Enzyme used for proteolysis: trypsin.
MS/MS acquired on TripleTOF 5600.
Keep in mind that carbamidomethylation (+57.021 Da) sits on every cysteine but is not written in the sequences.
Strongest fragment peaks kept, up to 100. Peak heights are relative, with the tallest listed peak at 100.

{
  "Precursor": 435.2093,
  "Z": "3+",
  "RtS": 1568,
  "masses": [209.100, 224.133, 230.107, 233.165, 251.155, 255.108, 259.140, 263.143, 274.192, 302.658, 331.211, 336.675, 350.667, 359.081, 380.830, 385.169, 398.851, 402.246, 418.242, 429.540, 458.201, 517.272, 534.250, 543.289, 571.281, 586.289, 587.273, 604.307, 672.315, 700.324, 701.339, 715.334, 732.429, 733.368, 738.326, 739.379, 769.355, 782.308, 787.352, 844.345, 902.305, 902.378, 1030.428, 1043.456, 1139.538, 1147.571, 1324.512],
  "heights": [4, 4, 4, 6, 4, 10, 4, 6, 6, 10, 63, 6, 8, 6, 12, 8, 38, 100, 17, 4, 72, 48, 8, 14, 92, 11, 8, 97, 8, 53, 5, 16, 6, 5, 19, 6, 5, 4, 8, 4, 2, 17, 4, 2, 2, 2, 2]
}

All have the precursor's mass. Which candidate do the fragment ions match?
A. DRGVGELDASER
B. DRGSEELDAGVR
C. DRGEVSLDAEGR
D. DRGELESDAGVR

D.

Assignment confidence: 90%
Assignments: b(2)-17 at 255.108, y(5)(2+) at 259.140, y(2) at 274.192, y(6)(2+) at 302.658, y(3) at 331.211, b(6)(2+) at 350.667, y(4) at 402.246, prec-17(3+) at 429.540, b(4) at 458.201, y(5) at 517.272, a(5) at 543.289, b(5) at 571.281, y(6)-18 at 586.289, y(6)-17 at 587.273, y(6) at 604.307, b(6) at 700.324, y(7)-18 at 715.334, b(7)-18 at 769.355, b(7) at 787.352, b(8) at 902.378, b(10) at 1030.428